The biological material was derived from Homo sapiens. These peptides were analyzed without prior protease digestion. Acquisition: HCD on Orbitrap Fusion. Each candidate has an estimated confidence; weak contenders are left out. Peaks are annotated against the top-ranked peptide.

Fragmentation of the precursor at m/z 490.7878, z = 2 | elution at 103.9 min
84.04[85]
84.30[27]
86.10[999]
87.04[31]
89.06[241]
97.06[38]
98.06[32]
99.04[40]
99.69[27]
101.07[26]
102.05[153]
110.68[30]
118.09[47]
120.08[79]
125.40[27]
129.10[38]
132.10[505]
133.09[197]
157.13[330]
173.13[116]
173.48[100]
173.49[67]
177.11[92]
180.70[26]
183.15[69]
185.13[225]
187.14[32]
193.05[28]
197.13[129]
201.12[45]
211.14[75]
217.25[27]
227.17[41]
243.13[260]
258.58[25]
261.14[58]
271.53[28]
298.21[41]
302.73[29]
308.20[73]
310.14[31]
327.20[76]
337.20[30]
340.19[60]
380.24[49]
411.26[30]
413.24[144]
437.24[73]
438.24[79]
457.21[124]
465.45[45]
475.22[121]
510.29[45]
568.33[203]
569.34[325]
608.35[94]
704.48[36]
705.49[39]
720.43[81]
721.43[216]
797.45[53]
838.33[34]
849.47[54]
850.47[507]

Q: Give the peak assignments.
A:
imm(E-H2O) 84.04
imm(L/I) 86.10
imm(E) 102.05
y1 132.10
a2 157.13
int(PL-CO) 183.15
b2 185.13
int(PL) 211.14
int(LL) 227.17
y2-H2O 243.13
y2 261.14
b3 298.21
int(PPL) 308.20
int(DPP) 310.14
int(PLE) 340.19
b4 413.24
int(PPLE) 437.24
b5 510.29
y5 568.33
b7 720.43
b8 849.47

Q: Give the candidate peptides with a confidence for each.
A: ALLDPPLEL
Est. probability: 99%

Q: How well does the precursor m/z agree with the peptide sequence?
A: The error is +2.1 ppm, given a calculated m/z of 490.7868.

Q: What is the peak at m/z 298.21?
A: It is b3 at m/z 298.21: the first 3 residues (ALL), charge 1+.

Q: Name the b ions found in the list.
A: b2, b3, b4, b5, b7 and b8.